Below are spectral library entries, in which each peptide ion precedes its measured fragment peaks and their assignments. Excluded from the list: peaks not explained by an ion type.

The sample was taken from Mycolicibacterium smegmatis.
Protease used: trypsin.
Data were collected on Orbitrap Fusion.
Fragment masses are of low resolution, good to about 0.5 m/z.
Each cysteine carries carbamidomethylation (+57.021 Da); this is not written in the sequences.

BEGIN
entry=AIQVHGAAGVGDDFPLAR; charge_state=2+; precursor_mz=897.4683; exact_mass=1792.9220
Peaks
157.08 <227> <y1-H2O or a2>
175.11 <428> <y1>
185.12 <367> <b2>
228.13 <121> <y2-H2O>
246.12 <108> <y2>
313.24 <918> <b3>
412.20 <279> <b4>
413.20 <82> <b4 isotope>
456.39 <232> <y4>
549.27 <169> <b5>
603.39 <712> <y5>
604.28 <161> <y5 isotope>
606.27 <186> <b6>
607.33 <88> <b6 isotope>
677.34 <189> <b7>
692.10 <513> <y14++>
718.45 <257> <y6>
748.50 <96> <b8>
888.50 <97> <parent-H2O++>
890.42 <230> <y8>
1046.58 <350> <y10>
1047.48 <85> <y10 isotope>
1117.58 <242> <y11>
1188.68 <188> <y12>
1189.65 <104> <y12 isotope>
1191.53 <108> <b13>
1245.65 <1000> <y13>
1246.65 <293> <y13 isotope>
1382.69 <416> <y14>
1383.73 <100> <y14 isotope>
END
Certainty: 99%